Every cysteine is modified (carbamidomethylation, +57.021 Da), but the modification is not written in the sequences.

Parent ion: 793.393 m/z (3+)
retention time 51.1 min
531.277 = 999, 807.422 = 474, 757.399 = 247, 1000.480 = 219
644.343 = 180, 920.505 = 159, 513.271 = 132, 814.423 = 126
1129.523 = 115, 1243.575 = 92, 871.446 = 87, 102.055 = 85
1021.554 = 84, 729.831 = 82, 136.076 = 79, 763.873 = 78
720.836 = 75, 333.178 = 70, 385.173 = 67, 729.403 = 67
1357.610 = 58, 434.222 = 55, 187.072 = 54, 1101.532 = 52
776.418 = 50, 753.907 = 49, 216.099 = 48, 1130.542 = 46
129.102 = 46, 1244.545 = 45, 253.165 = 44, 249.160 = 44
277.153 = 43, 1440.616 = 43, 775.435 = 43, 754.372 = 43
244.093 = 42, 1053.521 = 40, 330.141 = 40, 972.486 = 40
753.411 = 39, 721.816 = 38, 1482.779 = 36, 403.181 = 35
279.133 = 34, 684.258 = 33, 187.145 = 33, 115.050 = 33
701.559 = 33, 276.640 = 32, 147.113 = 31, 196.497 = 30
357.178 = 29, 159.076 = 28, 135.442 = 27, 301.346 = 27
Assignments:
147.113  y1 +K
333.178  y3 +GE
434.222  y4 +T
531.277  y5 +P
807.422  y7 +YI
920.505  y8 +I
1021.554  y9 +T
754.372  y14(2+)
513.271  b4
757.399  b6 +ML
814.423  b7 +G
871.446  b8 +G
1000.480  b9 +E
1129.523  b10 +E
1243.575  b12 +GG
1357.610  b13 +N
729.831  b14(2+) +T
129.102  y1-H2O
253.165  b2-NH3
720.836  b14-H2O(2+)
729.403  a6
972.486  a9
1101.532  a10
115.050  int. GG
159.076  int. TG
187.072  int. GE
216.099  int. NT
244.093  int. NE
249.160  int. IY-CO
277.153  int. IY
330.141  int. GGNT
357.178  int. LGGE
385.173  int. PTGE
102.055  Imm-E
136.076  Imm-Y
Hits:
1. IRNEMLGGEEGGNTIYIPTGEK - 0.99
Calculated monoisotopic mass: 2377.1584 Da; Intensity explained: 80%; Bonds covered: 14 of 21; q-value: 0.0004; Observed mass: 2377.157 Da; Order taken from the database: I1-E4, M5-L6, Y16-I17, G20-E21

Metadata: Protease used: trypsin.